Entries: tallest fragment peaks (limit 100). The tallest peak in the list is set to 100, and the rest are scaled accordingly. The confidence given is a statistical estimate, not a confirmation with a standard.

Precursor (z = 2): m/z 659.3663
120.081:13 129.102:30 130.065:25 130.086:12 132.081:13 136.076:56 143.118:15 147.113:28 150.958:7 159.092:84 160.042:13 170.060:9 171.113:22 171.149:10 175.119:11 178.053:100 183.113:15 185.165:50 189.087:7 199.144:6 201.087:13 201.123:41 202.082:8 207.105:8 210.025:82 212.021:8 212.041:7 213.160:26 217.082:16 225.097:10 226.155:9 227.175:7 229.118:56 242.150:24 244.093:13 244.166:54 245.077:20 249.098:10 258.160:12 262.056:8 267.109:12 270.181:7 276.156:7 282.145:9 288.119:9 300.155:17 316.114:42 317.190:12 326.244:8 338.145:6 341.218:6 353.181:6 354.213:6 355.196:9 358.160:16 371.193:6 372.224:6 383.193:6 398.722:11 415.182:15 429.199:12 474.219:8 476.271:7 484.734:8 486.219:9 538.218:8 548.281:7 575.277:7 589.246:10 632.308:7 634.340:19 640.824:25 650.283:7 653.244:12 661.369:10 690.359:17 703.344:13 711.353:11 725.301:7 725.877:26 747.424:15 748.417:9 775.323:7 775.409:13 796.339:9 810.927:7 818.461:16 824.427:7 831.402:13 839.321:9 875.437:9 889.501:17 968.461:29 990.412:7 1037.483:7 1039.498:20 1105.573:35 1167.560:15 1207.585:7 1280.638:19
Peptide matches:
1) VLSEAAISASLEK [strong, 90%]
PTMs: none | Molecular formula: C57H100N14O21 | Backbone bonds with an ion: 8 of 12 | Protein: Fatty acid CoA ligase Acsl3 (ACSL3, O95573) | Protein positions: 661-673 | Organism: Homo sapiens | Neutral mass: 1316.718 Da | Order not shown by the fragments: V1-L2, S3-E4, S8-A9, S10-L11
Marked peaks: 129.10 y(1)-H2O; 130.09 y(1)-NH3; 147.11 y(1); 185.17 a(2); 213.16 b(2); 276.16 y(2); 476.27 y(4); 634.34 y(6); 747.42 y(7); 818.46 y(8); 889.50 y(9); 1105.57 y(11)

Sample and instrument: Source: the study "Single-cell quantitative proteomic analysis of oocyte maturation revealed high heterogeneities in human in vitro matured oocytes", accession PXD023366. Source species: Homo sapiens. Single-cell label-free proteomics compared human oocytes at the germinal vesicle (immature) stage with metaphase II oocytes matured in vitro or in vivo, to describe protein changes during maturation and heterogeneity of in vitro matured oocytes. Several oocytes were often taken from the same donor. Conditions of this sample: material: oocyte (single cell); time: germinal vesicle stage; treatment: none (immature). The peptides come from proteins digested with trypsin. Instrument: Q Exactive HF; fragmentation: HCD.